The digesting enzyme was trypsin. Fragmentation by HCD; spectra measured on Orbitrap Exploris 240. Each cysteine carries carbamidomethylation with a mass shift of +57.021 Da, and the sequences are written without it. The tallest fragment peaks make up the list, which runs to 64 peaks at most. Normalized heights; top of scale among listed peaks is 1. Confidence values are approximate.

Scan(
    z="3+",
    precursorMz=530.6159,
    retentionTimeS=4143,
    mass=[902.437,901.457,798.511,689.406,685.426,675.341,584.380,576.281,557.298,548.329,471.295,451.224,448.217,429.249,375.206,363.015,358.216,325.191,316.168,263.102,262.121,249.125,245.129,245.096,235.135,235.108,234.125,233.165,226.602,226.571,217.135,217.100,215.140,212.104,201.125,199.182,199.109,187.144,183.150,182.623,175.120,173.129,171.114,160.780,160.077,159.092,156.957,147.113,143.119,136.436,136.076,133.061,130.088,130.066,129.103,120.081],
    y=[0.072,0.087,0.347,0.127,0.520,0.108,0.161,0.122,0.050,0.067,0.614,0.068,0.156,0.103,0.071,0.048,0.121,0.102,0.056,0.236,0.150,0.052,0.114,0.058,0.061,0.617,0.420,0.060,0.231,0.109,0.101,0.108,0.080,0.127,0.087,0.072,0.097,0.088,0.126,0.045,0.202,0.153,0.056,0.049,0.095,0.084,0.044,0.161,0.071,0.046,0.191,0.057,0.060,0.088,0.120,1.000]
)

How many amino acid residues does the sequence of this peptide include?
It has 14 residues.

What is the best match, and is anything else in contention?
PFLAFLPEVQSADR
Confidence: 0.99

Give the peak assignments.
120.08 -> F immonium | 175.12 -> y(1)+ | 217.14 -> a(2)+ | 245.13 -> b(2)+ | 358.22 -> b(3)+ | 429.25 -> b(4)+ | 448.22 -> y(4)+ | 451.22 -> y(8)++ | 576.28 -> y(5)+ | 675.34 -> y(6)+ | 689.41 -> b(6)+

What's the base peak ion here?
The annotation at m/z 120.081 is F immonium, which stands for the immonium ion of phenylalanine.

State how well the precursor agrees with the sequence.
m/z calculated: 530.6156. Resulting error: +0.6 ppm.

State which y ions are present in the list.
y1, y4, y5, y6 and y8.